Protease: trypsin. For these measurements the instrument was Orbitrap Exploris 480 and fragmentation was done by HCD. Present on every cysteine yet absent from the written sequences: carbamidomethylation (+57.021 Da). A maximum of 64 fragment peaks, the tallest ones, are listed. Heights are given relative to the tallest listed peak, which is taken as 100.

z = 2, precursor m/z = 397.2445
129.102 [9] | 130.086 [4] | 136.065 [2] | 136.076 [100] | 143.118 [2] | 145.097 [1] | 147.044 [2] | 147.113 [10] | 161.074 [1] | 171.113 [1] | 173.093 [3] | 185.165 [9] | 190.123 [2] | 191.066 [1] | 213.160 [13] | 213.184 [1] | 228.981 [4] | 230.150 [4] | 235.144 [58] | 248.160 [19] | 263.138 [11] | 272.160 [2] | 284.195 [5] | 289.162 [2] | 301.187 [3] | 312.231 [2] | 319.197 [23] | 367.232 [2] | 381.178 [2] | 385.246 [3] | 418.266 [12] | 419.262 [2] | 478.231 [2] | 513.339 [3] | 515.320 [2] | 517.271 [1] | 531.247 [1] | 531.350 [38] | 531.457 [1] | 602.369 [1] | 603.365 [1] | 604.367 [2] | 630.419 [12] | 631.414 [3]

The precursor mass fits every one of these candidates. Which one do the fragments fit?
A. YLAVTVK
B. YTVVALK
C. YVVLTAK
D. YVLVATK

Candidate D.

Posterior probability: 0.99
What each peak is:
m/z 147.113: y1
m/z 248.160: y2
m/z 319.197: y3
m/z 418.266: y4
m/z 531.350: y5
m/z 630.419: y6
m/z 263.138: b2
m/z 129.102: y1-H2O
m/z 130.086: y1-NH3
m/z 230.150: y2-H2O
m/z 301.187: y3-H2O
m/z 513.339: y5-H2O
m/z 235.144: a2
m/z 143.118: VA-CO internal
m/z 145.097: AT-CO internal
m/z 171.113: VA internal
m/z 173.093: AT internal
m/z 185.165: VL-CO internal
m/z 213.160: VL internal
m/z 272.160: VAT internal
m/z 284.195: LVA internal
m/z 312.231: VLV internal
m/z 385.246: LVAT internal
m/z 136.076: immonium Y